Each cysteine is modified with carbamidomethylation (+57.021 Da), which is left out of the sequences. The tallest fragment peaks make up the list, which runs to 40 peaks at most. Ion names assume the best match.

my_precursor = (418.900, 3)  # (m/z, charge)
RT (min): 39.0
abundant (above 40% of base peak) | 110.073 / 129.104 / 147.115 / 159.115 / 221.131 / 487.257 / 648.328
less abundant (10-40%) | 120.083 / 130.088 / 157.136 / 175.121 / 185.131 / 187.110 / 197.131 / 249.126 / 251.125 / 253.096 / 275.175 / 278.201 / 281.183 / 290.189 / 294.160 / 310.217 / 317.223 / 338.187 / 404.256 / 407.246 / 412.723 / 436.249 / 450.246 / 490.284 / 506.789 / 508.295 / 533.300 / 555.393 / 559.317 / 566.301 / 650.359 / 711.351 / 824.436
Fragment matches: 110.073: imm. H | 129.104: a(2) | 130.088: y(1)-NH3 | 147.115: y(1) | 159.115: y(3)²⁺ | 294.160: b(3) | 317.223: y(3) | 404.256: y(4) | 407.246: b(4) | 490.284: b(5)-H2O | 508.295: b(5) | 533.300: y(5) | 648.328: y(6)
Best hit: GVHLTVDESGLK, 0.99
Modifications: none
Backbone bonds with an ion: 8 of 11
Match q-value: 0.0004
Residues the ladder does not order: G1-H3, G10-L11

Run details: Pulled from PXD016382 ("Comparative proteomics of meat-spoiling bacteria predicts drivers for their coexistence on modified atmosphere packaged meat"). The sample: material: bacterial cells; medium: meat simulation medium; time: exponential growth phase. Protein cleavage by trypsin. Instrument: Q Exactive HF-X (fragmentation by HCD).